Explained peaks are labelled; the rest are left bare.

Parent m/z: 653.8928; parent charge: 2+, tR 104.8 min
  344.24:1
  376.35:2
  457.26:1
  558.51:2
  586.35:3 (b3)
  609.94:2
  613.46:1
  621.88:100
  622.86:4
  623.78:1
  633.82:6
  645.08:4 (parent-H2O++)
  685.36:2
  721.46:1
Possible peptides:
1. [TMT6plex]-NLEVM[Oxidation]VK[TMT6plex], fairly high
Elemental formula: C52[13C]8H105N11[15N]2O16S | Matched intensity: 6% | Backbone bonds with an ion: 1 of 6 | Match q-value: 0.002 | Measured neutral mass: 1305.771 Da

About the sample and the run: Digested with trypsin. Peptides were fragmented with CID and the spectra were recorded on Orbitrap Fusion Lumos. Fragment m/z values are accurate only to about 0.5.